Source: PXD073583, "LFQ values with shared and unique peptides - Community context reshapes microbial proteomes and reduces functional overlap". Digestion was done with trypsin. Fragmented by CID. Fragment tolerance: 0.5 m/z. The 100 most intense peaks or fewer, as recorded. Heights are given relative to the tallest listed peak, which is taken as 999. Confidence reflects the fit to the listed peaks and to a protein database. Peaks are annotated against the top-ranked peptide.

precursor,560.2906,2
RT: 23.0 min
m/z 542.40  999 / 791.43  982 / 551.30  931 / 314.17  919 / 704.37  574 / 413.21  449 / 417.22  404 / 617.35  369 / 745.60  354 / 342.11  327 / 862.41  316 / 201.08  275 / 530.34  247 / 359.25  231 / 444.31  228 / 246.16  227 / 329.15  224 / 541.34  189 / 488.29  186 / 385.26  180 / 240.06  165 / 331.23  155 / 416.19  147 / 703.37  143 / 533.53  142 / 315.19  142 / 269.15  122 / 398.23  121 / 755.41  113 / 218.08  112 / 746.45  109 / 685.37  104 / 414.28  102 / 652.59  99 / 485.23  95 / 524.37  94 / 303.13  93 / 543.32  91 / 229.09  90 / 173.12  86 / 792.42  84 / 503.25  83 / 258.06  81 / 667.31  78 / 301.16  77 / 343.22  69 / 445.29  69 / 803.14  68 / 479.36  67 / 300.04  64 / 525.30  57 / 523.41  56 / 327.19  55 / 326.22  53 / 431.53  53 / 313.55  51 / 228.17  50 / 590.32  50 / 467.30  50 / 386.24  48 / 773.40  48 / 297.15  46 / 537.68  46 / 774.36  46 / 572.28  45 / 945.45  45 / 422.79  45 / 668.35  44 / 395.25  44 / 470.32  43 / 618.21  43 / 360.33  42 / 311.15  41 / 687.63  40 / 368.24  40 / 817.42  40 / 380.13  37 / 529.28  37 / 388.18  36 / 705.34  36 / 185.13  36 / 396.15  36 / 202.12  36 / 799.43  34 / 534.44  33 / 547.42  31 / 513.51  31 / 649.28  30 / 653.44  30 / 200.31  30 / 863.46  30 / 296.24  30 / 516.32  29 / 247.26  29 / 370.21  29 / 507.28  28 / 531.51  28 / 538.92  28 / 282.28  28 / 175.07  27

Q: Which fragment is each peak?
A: 175.07: y1 +R, 303.13: y2 +Q, 417.22: y3 +N, 530.34: y4 +L, 617.35: y5 +S, 704.37: y6 +S, 791.43: y7 +S, 862.41: y8 +A, 488.29: y9(2+) +L, 258.06: b3 +GSL, 329.15: b4 +A, 416.19: b5 +S, 503.25: b6 +S, 590.32: b7 +S, 703.37: b8 +L, 817.42: b9 +N, 945.45: b10 +Q, 773.40: y7-H2O, 240.06: b3-H2O, 311.15: b4-H2O, 398.23: b5-H2O, 485.23: b6-H2O, 572.28: b7-H2O, 685.37: b8-H2O, 799.43: b9-H2O, 301.16: a4, 551.30: precursor-H2O(2+), 531.51: y4+i, 618.21: y5+i, 705.34: y6+i, 792.42: y7+i, 863.46: y8+i

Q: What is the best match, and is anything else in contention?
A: GSLASSSLNQR
Assignment confidence: high

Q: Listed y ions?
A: y1, y2, y3, y4, y5, y6, y7, y8 and y9.

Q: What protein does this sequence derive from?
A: Oligopeptide transport system permease protein (SAMN02745229_00302, A0A1M5QH15, Butyrivibrio fibrisolvens), residues 281 to 291.